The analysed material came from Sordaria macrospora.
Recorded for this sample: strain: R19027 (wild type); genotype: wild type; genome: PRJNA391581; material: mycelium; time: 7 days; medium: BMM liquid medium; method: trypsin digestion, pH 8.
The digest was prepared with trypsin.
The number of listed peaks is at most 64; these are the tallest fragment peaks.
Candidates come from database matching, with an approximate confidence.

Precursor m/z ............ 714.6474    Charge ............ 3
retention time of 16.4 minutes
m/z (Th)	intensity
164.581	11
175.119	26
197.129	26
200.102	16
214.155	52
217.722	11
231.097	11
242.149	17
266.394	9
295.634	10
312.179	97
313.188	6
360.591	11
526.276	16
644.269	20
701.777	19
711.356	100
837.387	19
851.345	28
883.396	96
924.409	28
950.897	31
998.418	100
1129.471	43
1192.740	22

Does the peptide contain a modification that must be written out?
Yes, the peptide is modified: deamidation on N13.

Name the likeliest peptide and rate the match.
- QLAQGGGQDSAMN(deam)GDGQVDHR, 99%

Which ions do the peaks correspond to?
y6 at 711.36; y9 at 998.42; y2 at 312.18; y8 at 883.40; a2 at 214.16; y10 at 1129.47; y19 2+ at 950.90; b10-H2O at 924.41; y17 2+ at 851.35; y1 at 175.12; y12 2+ at 644.27; b9-H2O at 837.39; y13 2+ at 701.78; b2 at 242.15; internal-AQ at 200.10; y4 at 526.28; b3 at 313.19

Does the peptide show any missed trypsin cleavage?
No site was missed.